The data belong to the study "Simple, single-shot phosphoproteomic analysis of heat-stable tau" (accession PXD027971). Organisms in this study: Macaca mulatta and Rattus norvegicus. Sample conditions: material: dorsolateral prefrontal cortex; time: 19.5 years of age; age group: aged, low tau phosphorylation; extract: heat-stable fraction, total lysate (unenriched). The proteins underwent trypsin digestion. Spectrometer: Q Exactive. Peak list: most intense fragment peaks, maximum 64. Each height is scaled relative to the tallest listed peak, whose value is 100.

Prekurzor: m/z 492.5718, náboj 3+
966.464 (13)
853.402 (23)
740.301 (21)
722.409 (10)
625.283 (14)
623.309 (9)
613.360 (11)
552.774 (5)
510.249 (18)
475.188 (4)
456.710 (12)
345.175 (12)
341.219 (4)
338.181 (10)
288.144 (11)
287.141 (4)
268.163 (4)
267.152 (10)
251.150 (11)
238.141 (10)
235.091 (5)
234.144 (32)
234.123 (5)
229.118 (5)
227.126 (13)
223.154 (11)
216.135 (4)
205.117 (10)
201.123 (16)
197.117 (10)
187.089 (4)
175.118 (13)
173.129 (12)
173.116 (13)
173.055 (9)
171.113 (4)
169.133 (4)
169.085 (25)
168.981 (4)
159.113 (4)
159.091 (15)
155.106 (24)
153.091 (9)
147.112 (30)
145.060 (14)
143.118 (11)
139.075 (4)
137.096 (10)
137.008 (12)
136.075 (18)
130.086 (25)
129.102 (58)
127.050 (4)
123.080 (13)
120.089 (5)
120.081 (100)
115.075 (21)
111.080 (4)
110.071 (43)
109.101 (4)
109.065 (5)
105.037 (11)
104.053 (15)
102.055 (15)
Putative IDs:
#1 N[Deamidated]GSLHIIDDFESK (confidence 98%)
PTMs: deamidation on N1; Calculated mass: 1474.6940 Da; Error: -0.3 ppm; Share of listed intensity explained: 57%; Backbone bonds with an ion: 7 of 12; From protein: WAS/WASL interacting protein family member 3 (WIPF3, A0A1D5RB54); Residues the ladder does not order: N1-G2, S3-I6, F10-E11
Ions assigned: imm E 102.06 | y2-NH3^2+ 109.07 | imm H 110.07 | imm F 120.08 | y1-H2O 129.10 | y1-NH3 130.09 | a2 145.06 | y1 147.11 | b2 173.06 | SL-CO internal 173.13 | SL internal 201.12 | y2-H2O 216.14 | LH-CO internal 223.15 | ID internal 229.12 | y2 234.14 | LH internal 251.15 | SLH internal 338.18 | y3-H2O 345.18 | y4 510.25 | b6 623.31 | y5 625.28 | y6 740.30 | y7 853.40 | b9 966.46